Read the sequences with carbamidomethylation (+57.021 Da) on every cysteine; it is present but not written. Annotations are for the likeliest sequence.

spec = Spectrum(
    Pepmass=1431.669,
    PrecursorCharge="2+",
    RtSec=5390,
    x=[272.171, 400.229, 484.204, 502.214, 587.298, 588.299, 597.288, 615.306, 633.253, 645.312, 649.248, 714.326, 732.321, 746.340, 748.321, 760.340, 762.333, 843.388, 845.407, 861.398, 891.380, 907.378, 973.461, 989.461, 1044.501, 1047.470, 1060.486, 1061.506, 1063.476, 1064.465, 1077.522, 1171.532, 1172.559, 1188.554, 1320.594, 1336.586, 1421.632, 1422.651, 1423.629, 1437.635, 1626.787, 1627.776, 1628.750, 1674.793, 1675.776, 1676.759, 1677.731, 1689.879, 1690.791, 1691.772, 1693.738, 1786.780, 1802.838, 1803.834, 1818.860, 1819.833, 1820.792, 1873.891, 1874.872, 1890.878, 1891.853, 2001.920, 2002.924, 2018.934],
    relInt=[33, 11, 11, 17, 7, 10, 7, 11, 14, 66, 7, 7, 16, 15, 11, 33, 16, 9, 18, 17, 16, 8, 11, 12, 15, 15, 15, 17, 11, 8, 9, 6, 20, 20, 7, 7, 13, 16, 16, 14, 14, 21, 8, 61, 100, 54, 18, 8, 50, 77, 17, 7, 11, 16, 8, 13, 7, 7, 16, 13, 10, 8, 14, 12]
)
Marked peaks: y2 272.171, y3 400.229, y6 645.312, y7 760.340, y8 891.380, y10 1047.470, y12 1320.594, y13 1421.632, y17 1802.838, y19 2001.920, b5 502.214, b7 762.333, b8 861.398, b9 989.461, b11 1188.554, y22-NH3 2+ 1172.559, b5-H2O 484.204, b6-H2O 597.288, b8-H2O 843.388, b11-NH3 1171.532, parent-H2O 2+ 1422.651, y17 iso1 1803.834, y19 iso1 2002.924
Candidate: ISGEDLM[Oxidation]VQAQPGVTCLGVMN[Deamidated]GGMQPR
Conf.: firm
Other candidates: -
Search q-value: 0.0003; Order not shown by the fragments: I1-D5, L6-M7, P12-V14, C16-L17, G18-V19, G22-M24, P26-R27

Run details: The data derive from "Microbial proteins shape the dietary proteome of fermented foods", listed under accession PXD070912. Enzymatic digestion was performed using trypsin. Instrument = Orbitrap Exploris 480; fragmentation = HCD.